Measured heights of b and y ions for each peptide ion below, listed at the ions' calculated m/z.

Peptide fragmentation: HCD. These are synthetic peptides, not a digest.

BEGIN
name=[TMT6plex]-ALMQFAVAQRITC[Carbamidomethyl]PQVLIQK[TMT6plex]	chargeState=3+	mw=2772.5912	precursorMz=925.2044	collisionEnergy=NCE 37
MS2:
301.207/73 "b1"
376.276/100 "y1"
414.291/67 "b2"
504.334/73 "y2"
527.845/7 "y7++"
545.332/40 "b3"
617.418/47 "y3"
673.390/60 "b4"
730.502/47 "y4"
780.450/13 "b12++"
792.977/13 "y11++"
820.459/33 "b5"
829.571/13 "y5"
860.465/20 "b13++"
891.496/47 "b6"
892.524/20 "y13++"
942.059/20 "y14++"
973.021/40 "b15++"
977.577/13 "y15++"
990.564/33 "b7"
1022.555/27 "b16++"
1051.111/13 "y16++"
1054.682/20 "y7"
1061.602/13 "b8"
1079.097/20 "b17++"
1115.141/13 "y17++"
1135.639/13 "b18++"
1180.661/20 "y18++"
1199.669/7 "b19++"
1237.203/13 "y19++"
1315.760/7 "y9"
END

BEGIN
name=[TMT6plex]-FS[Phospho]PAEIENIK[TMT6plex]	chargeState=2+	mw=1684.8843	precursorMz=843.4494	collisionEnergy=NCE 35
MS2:
376.276/100 "y1"
377.239/57 "b1"
489.360/29 "y2"
544.237/29 "b2"
571.835/3 "y8++"
603.403/51 "y3"
712.327/8 "b4"
732.445/33 "y4"
841.369/12 "b5"
845.529/29 "y5"
954.453/3 "b6"
974.572/14 "y6"
1045.609/7 "y7"
1083.496/4 "b7"
1142.662/79 "y8"
1197.539/3 "b8"
END

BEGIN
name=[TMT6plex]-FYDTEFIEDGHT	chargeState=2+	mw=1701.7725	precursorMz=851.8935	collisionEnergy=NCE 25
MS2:
257.124/34 "y2"
314.146/31 "y3"
377.239/11 "b1"
429.173/28 "y4"
540.302/5 "b2"
558.215/21 "y5"
655.329/33 "b3"
671.299/9 "y6"
756.377/5 "b4"
792.364/100 "b11++"
818.368/8 "y7"
885.419/21 "b5"
947.411/1 "y8"
1032.488/25 "b6"
1048.458/12 "y9"
1145.572/22 "b7"
1163.485/2 "y10"
1274.614/20 "b8"
1326.548/3 "y11"
1389.641/27 "b9"
1446.663/30 "b10"
END

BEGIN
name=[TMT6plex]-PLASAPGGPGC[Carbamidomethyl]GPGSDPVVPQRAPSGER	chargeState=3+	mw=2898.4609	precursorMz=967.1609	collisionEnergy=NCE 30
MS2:
499.262/3 "y9++"
511.344/3 "b3"
598.376/3 "b4"
646.857/100 "y12++"
669.413/10 "b5"
1116.035/10 "y23++"
1195.069/6 "y25++"
1230.588/3 "y26++"
1292.707/6 "y12"
1363.182/3 "b27++"
1607.769/16 "b16"
END

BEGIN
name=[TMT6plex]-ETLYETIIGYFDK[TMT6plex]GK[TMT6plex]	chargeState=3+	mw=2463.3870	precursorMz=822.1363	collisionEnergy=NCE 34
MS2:
359.213/18 "b1"
376.276/6 "y1"
395.781/100 "y3++"
433.297/12 "y2"
453.295/7 "y4++"
460.260/12 "b2"
526.829/12 "y5++"
573.345/17 "b3"
608.361/10 "y6++"
636.871/32 "y7++"
693.413/26 "y8++"
736.408/14 "b4"
749.955/9 "y9++"
790.555/7 "y3"
800.479/17 "y10++"
865.000/15 "y11++"
865.450/20 "b5"
905.582/8 "y4"
946.532/14 "y12++"
966.498/17 "b6"
1003.074/6 "y13++"
1016.556/5 "b13++"
1045.067/3 "b14++"
1052.651/8 "y5"
1053.598/15 "y14++"
1079.582/11 "b7"
1192.666/8 "b8"
1215.714/4 "y6"
1249.688/4 "b9"
1272.735/10 "y7"
1385.819/5 "y8"
1674.846/3 "b12"
END

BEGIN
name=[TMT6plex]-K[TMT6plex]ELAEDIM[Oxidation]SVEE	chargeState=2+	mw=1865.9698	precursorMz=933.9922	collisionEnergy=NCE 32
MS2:
148.060/1 "y1"
277.103/4 "y2"
376.171/1 "y3"
572.834/100 "b6++"
587.428/5 "b1"
610.239/1 "y5"
629.376/44 "b7++"
702.894/45 "b8++"
716.471/5 "b2"
746.410/33 "b9++"
795.944/10 "b10++"
829.555/5 "b3"
860.466/13 "b11++"
900.592/5 "b4"
1029.635/5 "b5"
1144.661/20 "b6"
1257.745/9 "b7"
1404.781/2 "b8"
END

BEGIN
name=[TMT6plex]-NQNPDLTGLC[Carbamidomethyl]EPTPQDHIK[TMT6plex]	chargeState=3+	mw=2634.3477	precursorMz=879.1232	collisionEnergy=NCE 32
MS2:
313.713/9 "y3++"
344.213/7 "b1"
371.226/5 "y4++"
376.276/52 "y1"
435.256/3 "y5++"
472.272/10 "b2"
483.782/100 "y6++"
489.360/23 "y2"
534.306/6 "y7++"
582.832/37 "y8++"
586.315/45 "b3"
626.419/37 "y3"
647.354/2 "y9++"
683.367/3 "b4"
727.369/9 "y10++"
741.446/19 "y4"
783.911/3 "y11++"
798.394/47 "b5"
812.422/7 "y12++"
862.946/2 "y13++"
869.504/7 "y5"
911.478/28 "b6"
919.488/4 "y14++"
966.557/60 "y6"
977.001/2 "y15++"
1012.526/22 "b7"
1025.527/6 "y16++"
1067.605/9 "y7"
1069.548/33 "b8"
1074.005/3 "b17++"
1082.549/2 "y17++"
1130.547/2 "b18++"
1164.657/45 "y8"
1182.632/24 "b9"
1293.700/5 "y9"
1342.662/9 "b10"
1453.731/7 "y10"
1471.705/21 "b11"
1623.836/3 "y12"
1669.805/5 "b13"
1724.884/1 "y13"
END

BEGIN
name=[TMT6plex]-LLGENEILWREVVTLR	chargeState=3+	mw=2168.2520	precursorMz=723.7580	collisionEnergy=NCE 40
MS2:
175.119/100 "y1"
288.203/9 "y2"
343.254/68 "b1"
389.251/10 "y3"
436.769/3 "y7++"
456.338/32 "b2"
488.319/10 "y4"
513.360/23 "b3"
529.809/5 "y8++"
586.351/4 "y9++"
587.388/23 "y5"
642.402/38 "b4"
642.893/36 "y10++"
707.414/3 "y11++"
716.430/34 "y6"
727.422/7 "b10++"
756.445/54 "b5"
764.436/18 "y12++"
791.943/25 "b11++"
828.957/3 "y13++"
841.477/28 "b12++"
857.468/41 "y14++"
885.488/86 "b6"
891.012/16 "b13++"
914.010/34 "y15++"
941.535/13 "b14++"
998.077/16 "b15++"
998.572/53 "b7"
1058.611/3 "y8"
1111.656/30 "b8"
1297.735/3 "b9"
END

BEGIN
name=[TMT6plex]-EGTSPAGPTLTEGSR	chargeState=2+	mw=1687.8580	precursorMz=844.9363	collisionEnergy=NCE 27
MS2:
175.119/19 "y1"
319.172/71 "y3"
359.213/64 "b1"
416.234/16 "b2"
448.215/9 "y4"
517.282/42 "b3"
549.263/9 "y5"
586.799/4 "y12++"
604.314/100 "b4"
772.404/35 "b6"
829.425/35 "b7"
860.447/16 "y8"
917.469/24 "y9"
1027.526/6 "b9"
1085.559/55 "y11"
1140.610/12 "b10"
1172.591/24 "y12"
1330.660/21 "y14"
1370.700/18 "b12"
END

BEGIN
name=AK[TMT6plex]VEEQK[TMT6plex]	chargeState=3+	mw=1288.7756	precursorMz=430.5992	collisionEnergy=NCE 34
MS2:
252.671/6 "y2++"
376.276/59 "y1"
429.302/100 "b2"
504.334/44 "y2"
528.371/40 "b3"
633.377/41 "y3"
657.413/11 "b4"
762.419/7 "y4"
END